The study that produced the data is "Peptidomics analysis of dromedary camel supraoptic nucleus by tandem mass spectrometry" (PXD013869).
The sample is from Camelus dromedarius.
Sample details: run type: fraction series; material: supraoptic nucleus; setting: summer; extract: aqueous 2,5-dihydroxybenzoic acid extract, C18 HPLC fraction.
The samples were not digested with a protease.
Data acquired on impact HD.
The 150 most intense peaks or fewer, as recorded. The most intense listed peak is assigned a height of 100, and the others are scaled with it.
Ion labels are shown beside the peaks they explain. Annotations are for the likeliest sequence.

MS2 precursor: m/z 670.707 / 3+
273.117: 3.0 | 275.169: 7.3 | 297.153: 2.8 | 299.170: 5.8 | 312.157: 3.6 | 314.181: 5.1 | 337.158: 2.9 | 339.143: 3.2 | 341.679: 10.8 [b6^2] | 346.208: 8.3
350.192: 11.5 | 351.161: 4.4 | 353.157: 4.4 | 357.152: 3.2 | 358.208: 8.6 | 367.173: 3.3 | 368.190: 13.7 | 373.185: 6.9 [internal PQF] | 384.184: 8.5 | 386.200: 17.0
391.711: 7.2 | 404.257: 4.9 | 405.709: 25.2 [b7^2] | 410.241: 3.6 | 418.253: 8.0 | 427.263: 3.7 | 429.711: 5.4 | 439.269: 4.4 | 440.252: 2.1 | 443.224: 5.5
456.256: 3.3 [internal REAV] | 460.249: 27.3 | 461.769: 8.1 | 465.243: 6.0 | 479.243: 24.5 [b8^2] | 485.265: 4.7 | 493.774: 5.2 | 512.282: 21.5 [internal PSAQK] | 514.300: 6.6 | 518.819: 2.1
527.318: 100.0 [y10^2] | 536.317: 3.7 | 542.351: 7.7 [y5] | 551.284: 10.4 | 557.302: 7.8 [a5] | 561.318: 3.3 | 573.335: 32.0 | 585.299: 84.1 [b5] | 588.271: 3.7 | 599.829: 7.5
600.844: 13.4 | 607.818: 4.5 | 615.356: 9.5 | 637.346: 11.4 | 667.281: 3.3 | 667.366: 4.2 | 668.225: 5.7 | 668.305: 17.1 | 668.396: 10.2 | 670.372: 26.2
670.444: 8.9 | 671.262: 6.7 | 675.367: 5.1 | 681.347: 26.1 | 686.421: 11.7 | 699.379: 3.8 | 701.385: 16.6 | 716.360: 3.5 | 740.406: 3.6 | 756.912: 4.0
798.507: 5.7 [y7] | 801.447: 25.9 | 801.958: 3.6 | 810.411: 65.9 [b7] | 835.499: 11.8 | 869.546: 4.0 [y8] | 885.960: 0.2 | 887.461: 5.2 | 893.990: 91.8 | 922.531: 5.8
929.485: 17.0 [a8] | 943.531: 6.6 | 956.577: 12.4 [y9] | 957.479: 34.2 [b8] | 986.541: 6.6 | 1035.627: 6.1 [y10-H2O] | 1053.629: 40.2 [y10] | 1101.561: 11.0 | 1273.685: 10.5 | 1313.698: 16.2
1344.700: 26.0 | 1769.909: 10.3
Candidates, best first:
  EREAVPQFPSAQKPLLSL	0.90
Modifications: none
Matched intensity: 40%
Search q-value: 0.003
Protein: Protein tweety homolog (Cadr_000012199, A0A5N4DRA2)
Protein positions: 295-312
Organism: Camelus dromedarius